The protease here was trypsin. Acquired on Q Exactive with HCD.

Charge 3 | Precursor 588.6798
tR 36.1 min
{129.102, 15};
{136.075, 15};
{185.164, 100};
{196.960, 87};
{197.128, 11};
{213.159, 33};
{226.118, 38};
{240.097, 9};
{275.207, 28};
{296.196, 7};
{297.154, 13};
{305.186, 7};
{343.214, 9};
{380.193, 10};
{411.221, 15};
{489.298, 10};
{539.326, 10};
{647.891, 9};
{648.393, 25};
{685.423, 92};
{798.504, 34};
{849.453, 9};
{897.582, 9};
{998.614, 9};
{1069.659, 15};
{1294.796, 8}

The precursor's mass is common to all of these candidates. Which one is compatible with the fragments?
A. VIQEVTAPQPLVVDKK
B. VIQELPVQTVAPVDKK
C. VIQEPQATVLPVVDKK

C - VIQEPQATVLPVVDKK. Compare the matched b and y ions: 6 for A, 5 for B and 10 for C.

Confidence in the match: 0.99
Peak labels: 185.164 = a2, 685.423 = y6, 226.118 = internal PQ, 798.504 = y7, 213.159 = b2, 275.207 = y2, 411.221 = internal PVVD, 1069.659 = y10, 129.102 = y1-H2O, 297.154 = internal PQA, 197.128 = internal PV, 489.298 = y4, 647.891 = y12++, 897.582 = y8, 343.214 = y6++, 849.453 = b8-H2O, 998.614 = y9, 296.196 = internal PVV